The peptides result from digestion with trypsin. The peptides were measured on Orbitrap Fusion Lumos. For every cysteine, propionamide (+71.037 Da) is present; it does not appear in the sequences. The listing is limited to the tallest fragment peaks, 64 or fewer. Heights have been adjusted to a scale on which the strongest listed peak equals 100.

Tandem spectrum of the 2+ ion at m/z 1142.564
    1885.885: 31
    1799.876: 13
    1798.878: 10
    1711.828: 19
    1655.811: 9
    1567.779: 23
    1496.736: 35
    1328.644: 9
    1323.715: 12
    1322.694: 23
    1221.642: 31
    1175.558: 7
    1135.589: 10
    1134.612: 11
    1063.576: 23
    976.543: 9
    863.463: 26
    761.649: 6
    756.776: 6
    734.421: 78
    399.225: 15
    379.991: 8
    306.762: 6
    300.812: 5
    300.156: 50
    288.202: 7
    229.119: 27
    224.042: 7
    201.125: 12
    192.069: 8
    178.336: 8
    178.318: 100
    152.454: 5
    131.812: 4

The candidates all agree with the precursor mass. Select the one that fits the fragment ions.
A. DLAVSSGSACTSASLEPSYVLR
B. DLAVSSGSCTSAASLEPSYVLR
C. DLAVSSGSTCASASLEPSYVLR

A.

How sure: good
Alternative assignments: EVAVSSGSACTSASLEPSYVLR [speculative]
Fragment annotation (top candidate):
ion	m/z
a2	201.13
b2	229.12
y2	288.20
b3	300.16
b4	399.23
y6	734.42
y7	863.46
y8	976.54
y9	1063.58
y10	1134.61
y11	1221.64
y12	1322.69
y13	1496.74
y14	1567.78
y16	1711.83
y17	1798.88
y17 M+1	1799.88
y18	1885.89